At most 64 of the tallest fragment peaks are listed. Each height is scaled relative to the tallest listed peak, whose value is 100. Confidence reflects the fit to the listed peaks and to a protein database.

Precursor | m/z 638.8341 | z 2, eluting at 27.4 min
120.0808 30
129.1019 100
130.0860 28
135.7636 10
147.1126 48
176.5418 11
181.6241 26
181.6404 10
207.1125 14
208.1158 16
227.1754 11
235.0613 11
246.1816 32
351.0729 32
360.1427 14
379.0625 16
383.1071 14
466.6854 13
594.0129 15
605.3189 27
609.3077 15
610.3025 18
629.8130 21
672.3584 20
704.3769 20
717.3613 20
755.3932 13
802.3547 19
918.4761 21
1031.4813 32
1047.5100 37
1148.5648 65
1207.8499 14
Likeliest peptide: KTEDVVTEEVK
Confidence: 0.99
PTMs: none
Chemical formula: C54H93N13O22
Precursor mass error: -1.7 ppm
Matched intensity: 56%
Bond coverage: 7 of 10
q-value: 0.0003
Neutral mass: 1275.654 Da
Order not shown by the fragments: D4-V5, T7-E9
Annotation: 147.1126 -> y1, 246.1816 -> y2, 605.3189 -> y5, 704.3769 -> y6, 918.4761 -> y8, 1047.5100 -> y9, 1148.5648 -> y10, 672.3584 -> b6, 1031.4813 -> b9, 129.1019 -> y1-H2O, 130.0860 -> y1-NH3, 755.3932 -> b7-H2O

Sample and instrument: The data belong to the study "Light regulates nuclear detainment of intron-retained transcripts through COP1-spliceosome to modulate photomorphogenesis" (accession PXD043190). Sample species: Arabidopsis thaliana. The sample: genotype: DCS2 overexpression (YFP tag); treatment: immunoprecipitation bait DCS2 (YFP tag). The digest was prepared with trypsin. Fragment spectra were generated by HCD and measured on Orbitrap Fusion.